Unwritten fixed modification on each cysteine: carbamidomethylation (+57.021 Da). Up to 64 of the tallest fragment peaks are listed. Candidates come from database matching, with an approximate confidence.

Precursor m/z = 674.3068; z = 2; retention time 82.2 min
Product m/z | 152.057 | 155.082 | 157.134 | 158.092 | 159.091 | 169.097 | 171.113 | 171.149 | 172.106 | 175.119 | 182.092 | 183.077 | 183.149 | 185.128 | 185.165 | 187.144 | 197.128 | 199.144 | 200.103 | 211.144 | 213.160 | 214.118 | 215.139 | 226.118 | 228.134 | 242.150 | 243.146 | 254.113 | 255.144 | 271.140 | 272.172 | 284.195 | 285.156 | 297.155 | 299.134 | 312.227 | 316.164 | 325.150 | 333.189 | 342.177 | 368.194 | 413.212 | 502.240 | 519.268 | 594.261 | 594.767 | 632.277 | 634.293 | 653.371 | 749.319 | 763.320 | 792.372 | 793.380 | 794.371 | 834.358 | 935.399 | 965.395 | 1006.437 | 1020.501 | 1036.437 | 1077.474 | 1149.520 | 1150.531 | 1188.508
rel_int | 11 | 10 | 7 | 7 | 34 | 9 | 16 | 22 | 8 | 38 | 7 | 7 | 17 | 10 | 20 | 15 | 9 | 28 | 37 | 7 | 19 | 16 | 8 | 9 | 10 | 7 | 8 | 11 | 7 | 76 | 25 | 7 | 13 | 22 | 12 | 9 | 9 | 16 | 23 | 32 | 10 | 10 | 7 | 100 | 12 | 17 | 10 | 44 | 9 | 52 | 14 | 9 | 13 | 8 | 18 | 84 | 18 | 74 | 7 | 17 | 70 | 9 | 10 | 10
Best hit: AAQAAWDDWGTR (99%)
PTMs: none
Molecular formula: C59H82N18O19
Theoretical neutral mass: 1346.6004 Da
Share of listed intensity explained: 61%
Backbone bonds with an ion: 8 of 11
From protein: TRAP dicarboxylate transporter, DctP subunit, putative (SPO2433, Q5LQQ5)
Position in protein: 357-368
Species: Ruegeria pomeroyi
Order not shown by the fragments: A1-Q3, G10-T11
Interpreted peaks: y1-NH3 158.09, Imm-W 159.09, int AQ-CO 172.11, y1 175.12, int AQ 200.10, a3 243.15, b3-NH3 254.11, b3 271.14, y3-NH3 316.16, b4-NH3 325.15, y3 333.19, b4 342.18, b5 413.21, y4-NH3 502.24, y4 519.27, y10-H2O^2 594.26, y10-H2O^2 iso1 594.77, y5 634.29, y6 749.32, y7 935.40, y8 1006.44, y9 1077.47, y10-NH3 1188.51
Looks chimeric with: VVIAMAMACEPR (2+, m/z 674.33): b2 199.14, y2 272.17, b3 312.23, y5 632.28, y6 763.32, y7 834.36, y8 965.40, y9 1036.44, y10 1149.52

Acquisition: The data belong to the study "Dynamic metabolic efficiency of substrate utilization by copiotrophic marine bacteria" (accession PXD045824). Species in the dataset: Alteromonas macleodii and Ruegeria pomeroyi DSS-3. The sample: strain: DSS-3; material: cells; medium: glucose + acetate. Protease used: trypsin. Acquisition was done on Orbitrap Fusion.